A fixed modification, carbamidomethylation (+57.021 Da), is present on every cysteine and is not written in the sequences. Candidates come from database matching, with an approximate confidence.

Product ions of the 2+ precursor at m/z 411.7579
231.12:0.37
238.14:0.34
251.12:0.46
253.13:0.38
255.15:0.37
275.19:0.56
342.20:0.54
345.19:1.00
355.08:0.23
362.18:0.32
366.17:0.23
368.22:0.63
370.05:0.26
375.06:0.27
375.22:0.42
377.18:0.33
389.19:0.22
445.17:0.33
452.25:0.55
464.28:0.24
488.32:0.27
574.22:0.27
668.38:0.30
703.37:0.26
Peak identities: y2 255.15 | y3 368.22 | b3 342.20
Leading candidate: LLDLIVH [likely]

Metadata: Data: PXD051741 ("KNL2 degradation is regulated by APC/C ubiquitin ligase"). The sample under study is from Arabidopsis thaliana. Sample conditions: extract: IgG bead affinity purification, in-gel tryptic digest. enzyme=trypsin. MS/MS acquired on maXis.